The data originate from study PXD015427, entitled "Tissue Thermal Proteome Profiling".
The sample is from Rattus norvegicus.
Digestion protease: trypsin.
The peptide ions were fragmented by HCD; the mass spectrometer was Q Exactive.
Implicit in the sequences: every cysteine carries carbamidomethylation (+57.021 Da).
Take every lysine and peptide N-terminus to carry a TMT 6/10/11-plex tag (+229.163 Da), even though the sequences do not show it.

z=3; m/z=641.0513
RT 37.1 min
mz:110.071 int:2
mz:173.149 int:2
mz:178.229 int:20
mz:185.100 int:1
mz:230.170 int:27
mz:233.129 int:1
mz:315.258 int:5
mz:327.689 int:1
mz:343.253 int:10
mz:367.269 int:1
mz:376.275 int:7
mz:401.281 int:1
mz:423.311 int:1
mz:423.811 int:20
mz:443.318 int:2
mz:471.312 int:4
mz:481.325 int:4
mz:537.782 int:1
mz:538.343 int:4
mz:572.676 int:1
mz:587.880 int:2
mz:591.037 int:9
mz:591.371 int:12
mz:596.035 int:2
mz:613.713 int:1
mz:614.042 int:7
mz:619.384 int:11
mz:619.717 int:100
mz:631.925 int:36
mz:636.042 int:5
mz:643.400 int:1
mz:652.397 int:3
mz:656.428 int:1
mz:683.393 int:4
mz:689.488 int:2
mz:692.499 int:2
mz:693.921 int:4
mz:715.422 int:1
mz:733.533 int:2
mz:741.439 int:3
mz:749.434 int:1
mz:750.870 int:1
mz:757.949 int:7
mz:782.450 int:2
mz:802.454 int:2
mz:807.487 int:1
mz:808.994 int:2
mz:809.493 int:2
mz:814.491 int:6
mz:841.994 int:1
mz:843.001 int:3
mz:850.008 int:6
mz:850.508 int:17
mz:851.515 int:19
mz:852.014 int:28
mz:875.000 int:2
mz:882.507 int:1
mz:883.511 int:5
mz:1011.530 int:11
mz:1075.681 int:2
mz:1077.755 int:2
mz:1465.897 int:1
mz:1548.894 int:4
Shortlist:
- LQM(+15.99)EVNDIKK (probable)
PTMs: oxidation on M3
Chemical formula: C76[13C]12H152N17[15N]3O24S
Monoisotopic mass: 1920.1323 Da
Error: -0.1 ppm
Bond coverage: 9 of 9
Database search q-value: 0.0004
Source protein: SH3 domain-containing kinase-binding protein 1 (Sh3kbp1, Q925Q9)
Taxon: Rattus norvegicus
Measured neutral mass: 1920.132 Da
Explained peaks:
whole tag: 230.170
a_1: 315.258
b_1: 343.253
y_2²⁺: 367.269
y_1: 376.275
y_3²⁺: 423.811
a_2: 443.318
b_2: 471.312
y_4²⁺: 481.325
y_5²⁺: 538.343
y_6²⁺: 587.880
precursor-CH4SO³⁺: 619.717
y_7-H2O²⁺: 643.400
y_7²⁺: 652.397
b_4-CH4SO: 683.393
y_2: 733.533
b_7-CH4SO: 1011.530
y_5: 1075.681